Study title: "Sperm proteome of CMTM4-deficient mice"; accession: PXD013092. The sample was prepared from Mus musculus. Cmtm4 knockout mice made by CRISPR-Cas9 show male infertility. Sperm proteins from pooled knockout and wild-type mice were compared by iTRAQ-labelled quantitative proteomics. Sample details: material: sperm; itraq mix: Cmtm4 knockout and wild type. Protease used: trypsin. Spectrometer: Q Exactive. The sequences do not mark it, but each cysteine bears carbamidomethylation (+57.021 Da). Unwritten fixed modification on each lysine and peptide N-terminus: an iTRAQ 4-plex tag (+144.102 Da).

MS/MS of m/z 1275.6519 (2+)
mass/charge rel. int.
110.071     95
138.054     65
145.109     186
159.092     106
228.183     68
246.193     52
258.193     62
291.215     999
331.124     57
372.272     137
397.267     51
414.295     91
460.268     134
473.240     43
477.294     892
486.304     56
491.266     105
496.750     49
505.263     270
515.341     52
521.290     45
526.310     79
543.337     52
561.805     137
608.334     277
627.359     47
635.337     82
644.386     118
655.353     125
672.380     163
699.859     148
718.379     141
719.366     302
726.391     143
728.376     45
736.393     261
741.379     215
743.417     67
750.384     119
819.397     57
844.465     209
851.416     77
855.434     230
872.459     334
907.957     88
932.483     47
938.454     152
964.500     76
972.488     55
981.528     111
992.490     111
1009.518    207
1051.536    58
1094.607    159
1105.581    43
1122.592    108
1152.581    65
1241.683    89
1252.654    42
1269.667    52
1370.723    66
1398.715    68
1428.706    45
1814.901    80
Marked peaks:
291.215: y1 +K
477.294: y2 +W
608.334: y3 +M
736.393: y4 +Q
851.416: y5 +D
938.454: y6 +S
1051.536: y7 +L
1152.581: y8 +T
1428.706: y10 +FE
258.193: b1 +L
414.295: b2 +R
543.337: b3 +E
672.380: b4 +E
743.417: b5 +A
872.459: b6 +E
1009.518: b7 +H
1122.592: b8 +L
1269.667: b9 +F
635.337: b9^2
1398.715: b10 +E
699.859: b10^2
750.384: b11^2 +T
1814.901: b14 +LSD
907.957: b14^2
460.268: y2-17
718.379: y4-18
719.366: y4-17
397.267: b2-17
526.310: b3-17
655.353: b4-17
726.391: b5-17
855.434: b6-17
992.490: b7-17
1105.581: b8-17
1252.654: b9-17
741.379: b11-18^2
515.341: a3
644.386: a4
844.465: a6
981.528: a7
1094.607: a8
1241.683: a9
1370.723: a10
331.124: SDQ internal
110.071: immonium H
159.092: immonium W
145.109: tag ion
Peptide call: LREEAEHLFETLSDQMWK
Estimated confidence: 0.99
Elemental formula: C108[13C]6H176N28[15N]2O34S
Monoisotopic mass: 2549.2828 Da
Protein: Tektin-5 (Tekt5, G5E8A8)
Position in protein: 317-334
Observed mass: 2549.289 Da
Order taken from the database: none